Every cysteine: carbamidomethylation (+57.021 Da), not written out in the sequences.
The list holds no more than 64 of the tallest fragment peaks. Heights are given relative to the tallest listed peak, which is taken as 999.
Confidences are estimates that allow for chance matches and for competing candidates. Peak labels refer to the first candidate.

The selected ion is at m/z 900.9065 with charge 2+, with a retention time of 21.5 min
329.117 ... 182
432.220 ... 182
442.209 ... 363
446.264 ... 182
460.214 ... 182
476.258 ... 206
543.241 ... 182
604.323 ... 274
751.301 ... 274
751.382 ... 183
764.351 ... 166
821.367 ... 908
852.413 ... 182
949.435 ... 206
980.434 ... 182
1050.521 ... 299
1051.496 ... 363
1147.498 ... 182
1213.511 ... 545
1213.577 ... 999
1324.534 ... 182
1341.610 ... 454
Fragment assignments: 446.26 = y4 | 604.32 = y6 | 764.35 = y7 | 821.37 = y8 | 949.44 = y9 | 1341.61 = y12 | 980.43 = b9
Shortlist: {"DSSGLQYTQGCSAALDK": 0.90}
Monoisotopic mass: 1799.7996 Da
Matched intensity: 35%
Bond coverage: 6 of 16
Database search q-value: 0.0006
Measured neutral mass: 1799.798 Da

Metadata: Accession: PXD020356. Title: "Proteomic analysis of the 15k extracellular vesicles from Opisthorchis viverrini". The sample was obtained from Opisthorchis viverrini. Sample details: material: extracellular vesicles pelleting at 15,000 g (microvesicles); extract: EV cargo (luminal) proteins. Digestion protease: trypsin. What were the spectra measured on? TripleTOF 6600.